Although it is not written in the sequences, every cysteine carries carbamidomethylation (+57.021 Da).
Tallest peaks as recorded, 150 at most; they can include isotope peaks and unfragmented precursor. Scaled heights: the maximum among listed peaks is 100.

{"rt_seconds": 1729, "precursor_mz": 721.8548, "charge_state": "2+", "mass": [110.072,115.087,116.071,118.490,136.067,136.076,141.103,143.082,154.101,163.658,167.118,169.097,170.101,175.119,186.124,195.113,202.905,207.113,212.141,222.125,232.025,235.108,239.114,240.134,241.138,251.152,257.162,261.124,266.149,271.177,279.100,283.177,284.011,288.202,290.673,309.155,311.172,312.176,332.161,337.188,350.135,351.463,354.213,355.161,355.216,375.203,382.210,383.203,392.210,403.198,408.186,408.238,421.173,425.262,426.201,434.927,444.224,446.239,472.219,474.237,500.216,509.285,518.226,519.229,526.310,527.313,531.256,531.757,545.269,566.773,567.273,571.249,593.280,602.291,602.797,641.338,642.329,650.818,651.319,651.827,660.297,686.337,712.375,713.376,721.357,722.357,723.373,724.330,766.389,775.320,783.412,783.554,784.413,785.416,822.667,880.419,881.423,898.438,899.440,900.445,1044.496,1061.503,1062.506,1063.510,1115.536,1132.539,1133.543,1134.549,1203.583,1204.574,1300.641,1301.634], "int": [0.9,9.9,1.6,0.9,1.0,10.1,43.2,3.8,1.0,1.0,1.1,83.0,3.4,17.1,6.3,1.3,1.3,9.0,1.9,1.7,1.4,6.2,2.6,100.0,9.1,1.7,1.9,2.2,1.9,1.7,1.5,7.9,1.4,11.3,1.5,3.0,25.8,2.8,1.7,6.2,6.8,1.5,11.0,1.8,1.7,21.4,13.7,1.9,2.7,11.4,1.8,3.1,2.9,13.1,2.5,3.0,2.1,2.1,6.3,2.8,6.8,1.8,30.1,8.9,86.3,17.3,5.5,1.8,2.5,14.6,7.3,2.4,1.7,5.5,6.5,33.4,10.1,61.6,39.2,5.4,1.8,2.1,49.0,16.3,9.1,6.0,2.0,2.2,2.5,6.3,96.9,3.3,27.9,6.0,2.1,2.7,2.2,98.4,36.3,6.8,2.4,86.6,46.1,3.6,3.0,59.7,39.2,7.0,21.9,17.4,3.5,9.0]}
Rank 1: AAPAAYDAADTHLR, almost certain, 99%
Modified residues: none; Chemical formula: C62H95N19O21; Calculated mass: 1441.6950 Da; Error: +0.0 ppm; Matched intensity: 89%; Organism: Homo sapiens
Assignments:
b3	240.134
y8	898.438
y7	783.412
y9	1061.503
y4	526.310
AP internal	169.097
y12 2+	650.818
y10	1132.539
y6	712.375
y9 iso1	1062.506
AP-CO internal	141.103
y10 iso1	1133.543
y12 2+ iso1	651.319
y8 iso1	899.440
y5	641.338
PAAYD internal	518.226
y7 iso1	784.413
b4	311.172
y11	1203.583
y4 iso1	527.313
y1	175.119
y6 iso1	713.376
y10 2+	566.773
b5	382.210
y3	425.262
PAAY internal	403.198
y2	288.202
a5	354.213
immonium Y	136.076
a2	115.087
b3 iso1	241.138
AY-CO internal	207.113
PAAYD internal iso1	519.229
a4	283.177
y10 2+ iso1	567.273
y10 iso2	1134.549
AYD internal	350.135
y8 iso2	900.445
y11 2+ iso1	602.797
AY internal	235.108
y7 iso2	785.416
y9 2+	531.256
y11 2+	602.291
b2	143.082
y9 iso2	1063.510
y12	1300.641
AP internal iso1	170.101
y3-NH3	408.238
AAYD internal	421.173
b4 iso1	312.176
y7 2+	392.210
TH internal	239.114
y7-NH3	766.389
b6	545.269
y13 2+	686.337
a3	212.141
y7-H2O 2+	383.203
b7	660.297
y4-NH3	509.285
y9 2+ iso1	531.757
a5 iso1	355.216
y2-NH3	271.177
b3-H2O	222.125
HL internal	251.152
YD internal	279.100
immonium H	110.072

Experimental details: Origin (species): Homo sapiens. Fragmentation method: HCD.